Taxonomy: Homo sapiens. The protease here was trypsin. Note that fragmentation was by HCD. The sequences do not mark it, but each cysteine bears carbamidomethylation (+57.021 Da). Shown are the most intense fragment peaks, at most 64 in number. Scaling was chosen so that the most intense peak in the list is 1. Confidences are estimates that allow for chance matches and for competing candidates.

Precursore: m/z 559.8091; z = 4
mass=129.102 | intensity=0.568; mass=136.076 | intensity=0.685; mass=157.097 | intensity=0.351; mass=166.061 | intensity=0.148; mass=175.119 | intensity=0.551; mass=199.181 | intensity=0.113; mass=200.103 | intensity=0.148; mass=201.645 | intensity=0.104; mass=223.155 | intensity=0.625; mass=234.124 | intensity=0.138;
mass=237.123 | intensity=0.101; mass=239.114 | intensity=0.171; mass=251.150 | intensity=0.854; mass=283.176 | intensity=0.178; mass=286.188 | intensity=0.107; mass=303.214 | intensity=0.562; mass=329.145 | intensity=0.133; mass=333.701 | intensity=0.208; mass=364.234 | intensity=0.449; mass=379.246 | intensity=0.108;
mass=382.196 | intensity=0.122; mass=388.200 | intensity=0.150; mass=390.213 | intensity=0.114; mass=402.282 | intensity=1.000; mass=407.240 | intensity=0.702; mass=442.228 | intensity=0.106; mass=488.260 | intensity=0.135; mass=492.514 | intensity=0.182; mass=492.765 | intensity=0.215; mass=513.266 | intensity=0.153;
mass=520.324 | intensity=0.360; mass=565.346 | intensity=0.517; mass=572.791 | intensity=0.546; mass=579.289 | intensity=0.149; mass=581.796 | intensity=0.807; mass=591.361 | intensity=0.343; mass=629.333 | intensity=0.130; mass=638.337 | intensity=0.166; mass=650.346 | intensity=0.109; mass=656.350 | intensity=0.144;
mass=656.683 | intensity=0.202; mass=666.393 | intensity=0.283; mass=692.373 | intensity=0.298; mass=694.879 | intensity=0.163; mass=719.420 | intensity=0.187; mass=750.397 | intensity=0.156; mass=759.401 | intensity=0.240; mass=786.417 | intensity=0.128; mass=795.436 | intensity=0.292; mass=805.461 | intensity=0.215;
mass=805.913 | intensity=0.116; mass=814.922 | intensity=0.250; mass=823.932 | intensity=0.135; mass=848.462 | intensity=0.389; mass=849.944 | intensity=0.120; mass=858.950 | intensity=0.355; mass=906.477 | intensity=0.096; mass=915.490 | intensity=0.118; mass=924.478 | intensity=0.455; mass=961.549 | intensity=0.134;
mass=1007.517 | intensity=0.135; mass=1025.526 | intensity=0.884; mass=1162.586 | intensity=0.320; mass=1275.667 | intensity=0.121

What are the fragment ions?
* 129.102 = a1
* 136.076 = Imm-Y
* 157.097 = b1
* 175.119 = y1
* 200.103 = AQ internal
* 201.645 = y3²⁺
* 223.155 = LH-CO internal
* 239.114 = HT internal
* 251.150 = LH internal
* 283.176 = y4²⁺
* 286.188 = y2-NH3
* 303.214 = y2
* 329.145 = AQE internal
* 333.701 = y5²⁺
* 364.234 = LHI internal
* 379.246 = a3
* 388.200 = y9³⁺
* 402.282 = y3
* 407.240 = b3
* 442.228 = IAQE internal
* 492.514 = y16⁴⁺
* 492.765 = y16⁴⁺ 13C
* 513.266 = y8²⁺
* 520.324 = b4
* 565.346 = y4
* 572.791 = y9-H2O²⁺
* 581.796 = y9²⁺
* 591.361 = b5
* 629.333 = y10-H2O²⁺
* 638.337 = y10²⁺
* 656.350 = y16³⁺
* 656.683 = y16³⁺ 13C
* 666.393 = y5
* 694.879 = y11²⁺
* 719.420 = b6
* 750.397 = y12-H2O²⁺
* 759.401 = y12²⁺
* 795.436 = y6
* 814.922 = y13-NH3²⁺
* 848.462 = b7
* 849.944 = y14-H2O²⁺
* 858.950 = y14²⁺
* 915.490 = y15²⁺
* 924.478 = y7
* 961.549 = b8
* 1007.517 = y8-H2O
* 1025.526 = y8
* 1162.586 = y9
* 1275.667 = y10

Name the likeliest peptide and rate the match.
1) (+43.01)-LLHIAQELLHTEETYVKR	secure